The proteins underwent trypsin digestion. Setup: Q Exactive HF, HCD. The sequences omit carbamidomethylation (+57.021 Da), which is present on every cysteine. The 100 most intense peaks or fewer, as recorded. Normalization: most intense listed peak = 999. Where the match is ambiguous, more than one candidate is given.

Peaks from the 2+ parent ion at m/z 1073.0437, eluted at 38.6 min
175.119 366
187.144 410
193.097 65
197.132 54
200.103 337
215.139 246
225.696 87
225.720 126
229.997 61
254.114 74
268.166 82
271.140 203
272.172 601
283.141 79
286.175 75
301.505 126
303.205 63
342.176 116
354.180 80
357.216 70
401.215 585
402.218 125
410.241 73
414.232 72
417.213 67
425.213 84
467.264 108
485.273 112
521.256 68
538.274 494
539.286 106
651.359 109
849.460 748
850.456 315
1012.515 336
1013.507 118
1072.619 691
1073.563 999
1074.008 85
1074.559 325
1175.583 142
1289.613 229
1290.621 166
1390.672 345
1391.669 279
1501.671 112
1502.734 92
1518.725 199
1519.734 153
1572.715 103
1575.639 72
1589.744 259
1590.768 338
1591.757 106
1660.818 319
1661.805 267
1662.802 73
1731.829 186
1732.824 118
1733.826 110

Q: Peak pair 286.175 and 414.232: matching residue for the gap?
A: A difference of 128.057 is observed; it matches glutamine (Q), residue mass 128.059.

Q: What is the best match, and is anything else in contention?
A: TIAQAAAQTNYYPTIHPER
Confidence: 99%

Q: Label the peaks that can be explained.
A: y7 at 849.46; y3 at 401.22; y4 at 538.27; a2 at 187.14; y1 at 175.12; y11 at 1390.67; b15-NH3 at 1590.77; internal AQ at 200.10; y8 at 1012.52; y14 at 1660.82; y11 isotope at 1391.67; y13 at 1589.74; b2 at 215.14; y10 at 1289.61; internal AQA at 271.14; y12 at 1518.73; y15 at 1731.83; y10 isotope at 1290.62; y12 isotope at 1519.73; y9 at 1175.58; y3 isotope at 402.22; y15 isotope at 1732.82; internal AQAA at 342.18; b5 at 485.27; y15 2nd isotope at 1733.83; y5 at 651.36; b5-H2O at 467.26; b6-NH3 at 539.29; y13-NH3 at 1572.72; b3-H2O at 268.17; b3 at 286.18; b4 at 414.23; y4-NH3 at 521.26; b2-H2O at 197.13

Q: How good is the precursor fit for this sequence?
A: Compared with the calculated m/z (1073.0398), the error amounts to +3.6 ppm.